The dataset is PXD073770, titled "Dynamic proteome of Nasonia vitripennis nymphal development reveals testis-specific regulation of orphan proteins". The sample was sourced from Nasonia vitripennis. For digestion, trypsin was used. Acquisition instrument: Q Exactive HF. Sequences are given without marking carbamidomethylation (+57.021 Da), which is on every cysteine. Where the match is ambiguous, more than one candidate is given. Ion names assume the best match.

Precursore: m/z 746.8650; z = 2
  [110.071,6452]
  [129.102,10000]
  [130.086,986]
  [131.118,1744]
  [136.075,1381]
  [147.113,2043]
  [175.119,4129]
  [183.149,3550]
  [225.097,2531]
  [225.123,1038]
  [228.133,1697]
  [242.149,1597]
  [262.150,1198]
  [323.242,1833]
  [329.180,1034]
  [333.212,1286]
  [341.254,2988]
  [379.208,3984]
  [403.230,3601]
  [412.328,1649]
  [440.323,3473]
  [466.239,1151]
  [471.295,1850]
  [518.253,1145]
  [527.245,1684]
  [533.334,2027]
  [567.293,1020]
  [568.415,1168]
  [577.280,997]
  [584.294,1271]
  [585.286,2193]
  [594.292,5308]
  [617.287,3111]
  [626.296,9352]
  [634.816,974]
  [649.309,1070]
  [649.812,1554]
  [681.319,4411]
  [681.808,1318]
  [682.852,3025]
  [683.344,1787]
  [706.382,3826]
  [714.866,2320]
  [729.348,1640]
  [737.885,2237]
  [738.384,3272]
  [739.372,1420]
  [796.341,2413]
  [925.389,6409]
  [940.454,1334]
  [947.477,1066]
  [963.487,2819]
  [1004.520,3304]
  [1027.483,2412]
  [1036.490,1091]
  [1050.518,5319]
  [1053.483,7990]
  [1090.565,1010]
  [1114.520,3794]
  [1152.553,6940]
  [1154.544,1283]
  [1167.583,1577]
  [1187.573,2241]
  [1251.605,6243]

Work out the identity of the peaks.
[(175.119, "y1"), (706.382, "y6"), (940.454, "y8"), (1027.483, "y9"), (1114.520, "y10"), (626.296, "y11(2+)"), (242.149, "b2"), (379.208, "b3"), (466.239, "b4"), (963.487, "y9-CH4SO"), (1050.518, "y10-CH4SO"), (1187.573, "y11-CH4SO"), (594.292, "y11-CH4SO(2+)"), (617.287, "y11-H2O(2+)"), (681.319, "y12-H2O(2+)"), (681.808, "y12-NH3(2+)"), (225.123, "b2-NH3"), (714.866, "parent-CH4SO(2+)"), (110.071, "immonium H")]

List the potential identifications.
IQHSSSM[Oxidation]PTFSVR
P(correct): 0.99
Further peaks fit a co-eluting peptide: KLVVKEDYDVER/2 at m/z 746.91, with b3 341.254, y3 403.230, b4 440.323, y4 518.253, b5 568.415, y6 796.341, y7 925.389, y8 1053.483, y9 1152.553